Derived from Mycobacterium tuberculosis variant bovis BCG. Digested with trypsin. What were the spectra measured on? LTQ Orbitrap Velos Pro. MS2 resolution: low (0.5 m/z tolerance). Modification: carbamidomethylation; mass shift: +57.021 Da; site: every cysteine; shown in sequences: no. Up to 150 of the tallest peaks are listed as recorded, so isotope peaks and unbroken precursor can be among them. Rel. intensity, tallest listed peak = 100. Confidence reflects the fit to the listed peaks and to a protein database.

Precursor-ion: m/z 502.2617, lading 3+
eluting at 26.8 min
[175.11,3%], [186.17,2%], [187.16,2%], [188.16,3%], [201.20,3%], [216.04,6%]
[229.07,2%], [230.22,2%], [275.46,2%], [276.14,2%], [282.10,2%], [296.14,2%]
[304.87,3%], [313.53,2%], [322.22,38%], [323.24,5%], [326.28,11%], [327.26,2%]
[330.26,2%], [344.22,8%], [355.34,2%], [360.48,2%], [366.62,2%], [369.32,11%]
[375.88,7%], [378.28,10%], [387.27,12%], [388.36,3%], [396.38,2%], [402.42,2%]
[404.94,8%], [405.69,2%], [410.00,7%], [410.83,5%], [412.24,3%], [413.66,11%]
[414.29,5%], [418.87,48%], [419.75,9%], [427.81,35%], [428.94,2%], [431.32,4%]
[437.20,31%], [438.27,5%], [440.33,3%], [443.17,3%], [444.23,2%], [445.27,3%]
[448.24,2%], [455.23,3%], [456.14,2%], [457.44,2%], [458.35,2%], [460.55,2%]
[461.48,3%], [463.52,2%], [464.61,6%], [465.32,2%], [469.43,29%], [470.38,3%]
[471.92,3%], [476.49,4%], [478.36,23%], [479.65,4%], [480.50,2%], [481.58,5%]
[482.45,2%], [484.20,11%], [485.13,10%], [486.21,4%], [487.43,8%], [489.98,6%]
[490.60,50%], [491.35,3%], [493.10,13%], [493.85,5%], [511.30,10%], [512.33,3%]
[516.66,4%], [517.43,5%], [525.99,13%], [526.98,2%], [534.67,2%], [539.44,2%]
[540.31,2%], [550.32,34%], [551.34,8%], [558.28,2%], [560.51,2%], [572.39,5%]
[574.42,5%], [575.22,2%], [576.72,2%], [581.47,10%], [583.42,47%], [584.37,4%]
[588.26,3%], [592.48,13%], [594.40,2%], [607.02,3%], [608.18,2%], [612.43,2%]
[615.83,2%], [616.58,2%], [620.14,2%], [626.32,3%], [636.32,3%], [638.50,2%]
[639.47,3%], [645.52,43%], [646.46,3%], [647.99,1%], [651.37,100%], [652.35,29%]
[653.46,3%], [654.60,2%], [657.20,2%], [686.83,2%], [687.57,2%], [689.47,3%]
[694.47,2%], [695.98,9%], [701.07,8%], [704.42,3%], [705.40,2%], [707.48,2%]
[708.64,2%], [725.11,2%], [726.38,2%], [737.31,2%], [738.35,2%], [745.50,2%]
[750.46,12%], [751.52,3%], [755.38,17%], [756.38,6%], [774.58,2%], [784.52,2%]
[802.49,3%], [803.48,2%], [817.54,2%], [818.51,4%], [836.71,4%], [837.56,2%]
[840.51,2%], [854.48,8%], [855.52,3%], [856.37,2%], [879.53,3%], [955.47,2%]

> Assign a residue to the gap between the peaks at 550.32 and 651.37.
Subtraction gives 101.05, which matches the residue mass of threonine (T) (101.05).

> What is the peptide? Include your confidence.
NTKPGQEVTIDFR
Assignment confidence: firm, 99%

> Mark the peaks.
651.37: y5, 418.87: b8-H2O++, 583.42: b11-H2O++, 645.52: y11++, 322.22: y2, 427.81: b8++, 550.32: y4, 437.20: y3, 652.35: y5 isotope, 469.43: b9-H2O++, 478.36: b9++, 755.38: b7, 592.48: b11++, 525.99: b10-H2O++, 750.46: y6, 326.28: y5++ or b3-H2O, 369.32: b7-H2O++, 581.47: y10++, 378.28: b7++, 695.98: y12++, 854.48: b8, 551.34: y4 isotope, 344.22: b3, 216.04: b2, 756.38: b7 isotope, 438.27: y3 isotope, 879.53: y7, 188.16: a2, 751.52: y6 isotope, 855.52: b8 isotope, 175.11: y1, 626.32: b6

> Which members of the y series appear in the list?
y1, y2, y3, y4, y5, y6, y7, y10, y11 and y12.

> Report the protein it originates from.
endopeptidase La (ylbL, A0A916P6Q0), residues 177 to 189; it is shared, with other genes numbering 1.